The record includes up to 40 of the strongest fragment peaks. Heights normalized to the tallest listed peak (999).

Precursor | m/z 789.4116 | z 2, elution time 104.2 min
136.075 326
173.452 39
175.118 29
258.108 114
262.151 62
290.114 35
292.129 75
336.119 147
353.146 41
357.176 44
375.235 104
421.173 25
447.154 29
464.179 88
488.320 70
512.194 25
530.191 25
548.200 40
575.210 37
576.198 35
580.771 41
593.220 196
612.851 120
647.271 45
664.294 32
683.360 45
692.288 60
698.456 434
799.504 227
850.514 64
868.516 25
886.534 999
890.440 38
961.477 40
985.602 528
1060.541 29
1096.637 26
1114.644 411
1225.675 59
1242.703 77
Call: DGYQEVSTPIILSR (0.99)
PTMs: none; Monoisotopic mass: 1576.8097 Da; Error: -0.7 ppm; Matched intensity: 90%; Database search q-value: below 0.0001; Protein match: Threonine--tRNA ligase (thrS, A0AA41FJ09); Position in protein: 236-249; Neutral mass: 1576.809 Da
Interpreted peaks:
y1	175.118
y2	262.151
y3	375.235
y4	488.320
y6	698.456
y7	799.504
y8	886.534
y9	985.602
y10	1114.644
y11	1242.703
b3	336.119
b4	464.179
b5	593.220
b6	692.288
y8-H2O	868.516
y10-H2O	1096.637
y11-NH3	1225.675
y11-H2O 2+	612.851
b4-NH3	447.154
b5-H2O	575.210
b5-NH3	576.198
a6	664.294
internal QE	258.108
internal YQ	292.129
internal QEV	357.176
internal YQE	421.173
immonium Y	136.075

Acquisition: Conditions of this sample: material: cell lysate; treatment: vehicle (DMSO); time: 4 h. Protease for the digest: trypsin. Run on Orbitrap Fusion.